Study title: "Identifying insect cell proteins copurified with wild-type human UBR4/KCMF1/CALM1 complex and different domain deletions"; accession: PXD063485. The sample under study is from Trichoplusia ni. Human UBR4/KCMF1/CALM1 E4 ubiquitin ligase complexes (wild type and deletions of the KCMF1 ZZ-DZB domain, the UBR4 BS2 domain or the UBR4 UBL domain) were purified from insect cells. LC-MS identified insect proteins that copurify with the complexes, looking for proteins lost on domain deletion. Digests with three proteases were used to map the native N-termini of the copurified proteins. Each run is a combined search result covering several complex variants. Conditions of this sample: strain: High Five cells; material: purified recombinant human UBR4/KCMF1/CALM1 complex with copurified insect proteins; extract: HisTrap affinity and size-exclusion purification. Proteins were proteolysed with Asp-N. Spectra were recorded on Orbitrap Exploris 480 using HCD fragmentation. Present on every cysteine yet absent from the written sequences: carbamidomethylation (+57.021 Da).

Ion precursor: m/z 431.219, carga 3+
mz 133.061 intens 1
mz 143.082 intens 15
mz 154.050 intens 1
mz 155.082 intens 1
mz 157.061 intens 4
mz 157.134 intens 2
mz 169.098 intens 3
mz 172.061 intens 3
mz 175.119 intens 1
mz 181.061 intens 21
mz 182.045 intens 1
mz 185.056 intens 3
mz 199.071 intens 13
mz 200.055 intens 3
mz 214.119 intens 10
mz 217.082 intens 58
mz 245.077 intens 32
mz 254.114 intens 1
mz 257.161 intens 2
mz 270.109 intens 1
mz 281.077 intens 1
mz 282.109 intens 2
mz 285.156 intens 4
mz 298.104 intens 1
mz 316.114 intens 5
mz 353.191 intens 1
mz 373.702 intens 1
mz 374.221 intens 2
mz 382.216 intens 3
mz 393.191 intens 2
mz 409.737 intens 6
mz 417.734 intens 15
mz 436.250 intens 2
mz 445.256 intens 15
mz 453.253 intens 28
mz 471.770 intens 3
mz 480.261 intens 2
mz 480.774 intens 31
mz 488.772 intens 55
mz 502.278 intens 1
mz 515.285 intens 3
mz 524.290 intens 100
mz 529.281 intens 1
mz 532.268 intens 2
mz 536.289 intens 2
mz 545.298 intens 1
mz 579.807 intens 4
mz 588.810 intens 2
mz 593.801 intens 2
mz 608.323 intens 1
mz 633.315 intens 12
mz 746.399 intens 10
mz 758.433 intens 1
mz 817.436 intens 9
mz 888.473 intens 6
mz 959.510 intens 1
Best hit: DEAAAALTRMRS (confidence 0.99)
Mods: none
Intensity explained: 75%
Bonds covered: 8 of 11
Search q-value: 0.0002
Protein's organism: Trichoplusia ni
What each peak is:
393.191 → y_3 +MRS
382.216 → y_6²⁺ +LTR
417.734 → y_7²⁺ +A
453.253 → y_8²⁺ +A
488.772 → y_9²⁺ +A
524.290 → y_10²⁺ +A
588.810 → y_11²⁺ +E
245.077 → b_2 +DE
316.114 → b_3 +A
593.801 → b_11²⁺
532.268 → y_4-NH3
633.315 → y_5-NH3
746.399 → y_6-NH3
373.702 → y_6-NH3²⁺
817.436 → y_7-NH3
888.473 → y_8-NH3
959.510 → y_9-NH3
480.261 → y_9-NH3²⁺
515.285 → y_10-H2O²⁺
579.807 → y_11-H2O²⁺
298.104 → b_3-H2O
217.082 → a_2
143.082 → internal AA
214.119 → internal AAA
285.156 → internal AAAA
502.278 → internal LTRM
545.298 → internal TRMR